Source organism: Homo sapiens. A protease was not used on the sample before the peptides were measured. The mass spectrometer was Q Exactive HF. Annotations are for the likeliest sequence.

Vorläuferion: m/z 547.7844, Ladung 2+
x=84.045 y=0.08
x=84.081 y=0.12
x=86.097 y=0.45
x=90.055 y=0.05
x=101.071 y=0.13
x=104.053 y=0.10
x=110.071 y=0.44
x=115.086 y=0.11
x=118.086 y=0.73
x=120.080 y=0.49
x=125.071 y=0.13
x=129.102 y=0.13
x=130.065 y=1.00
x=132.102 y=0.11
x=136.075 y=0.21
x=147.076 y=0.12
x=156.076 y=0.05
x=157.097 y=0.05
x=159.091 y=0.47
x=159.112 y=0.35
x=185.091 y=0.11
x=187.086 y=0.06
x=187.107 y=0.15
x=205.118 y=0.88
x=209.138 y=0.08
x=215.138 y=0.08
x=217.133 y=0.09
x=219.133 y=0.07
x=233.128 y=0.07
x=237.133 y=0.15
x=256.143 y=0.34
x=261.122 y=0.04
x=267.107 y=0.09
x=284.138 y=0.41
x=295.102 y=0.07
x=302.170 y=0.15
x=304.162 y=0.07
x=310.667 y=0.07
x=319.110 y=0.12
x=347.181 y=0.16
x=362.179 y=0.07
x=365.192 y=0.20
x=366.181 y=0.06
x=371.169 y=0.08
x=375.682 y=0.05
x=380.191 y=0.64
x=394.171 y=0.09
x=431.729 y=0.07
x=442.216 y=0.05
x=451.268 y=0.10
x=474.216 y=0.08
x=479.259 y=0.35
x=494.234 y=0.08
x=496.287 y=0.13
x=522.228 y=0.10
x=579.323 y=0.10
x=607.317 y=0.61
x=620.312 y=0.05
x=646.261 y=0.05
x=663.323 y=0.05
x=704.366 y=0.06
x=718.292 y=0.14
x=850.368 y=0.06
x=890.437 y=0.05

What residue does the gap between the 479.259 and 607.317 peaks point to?
The residue mass of glutamine (Q) is 128.059, which matches the gap of 128.058.

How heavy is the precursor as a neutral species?
It comes to 1093.554 Da, via (m/z − 1.00728) × 2.

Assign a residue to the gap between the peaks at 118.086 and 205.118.
The distance between the peaks is 87.032, which fits the residue mass of serine (S), 87.032.

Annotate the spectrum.
118.086 is y1 +V | 205.118 is y2 +S | 380.191 is b3 +LEH | 479.259 is b4 +V | 607.317 is b5 +Q | 304.162 is b5^2 | 704.366 is b6 +P | 187.107 is y2-H2O | 362.179 is b3-H2O | 215.138 is a2 | 451.268 is a4 | 579.323 is a5 | 209.138 is int. HV-CO | 237.133 is int. HV | 256.143 is int. PW-CO | 267.107 is int. EH | 284.138 is int. PW | 365.192 is int. HVQ | 371.169 is int. PWS | 494.234 is int. EHVQ | 84.045 is immonium E-H2O | 86.097 is immonium L/I | 101.071 is immonium Q | 110.071 is immonium H | 159.091 is immonium W

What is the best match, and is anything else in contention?
LEHVQPWSV
Probability: 99%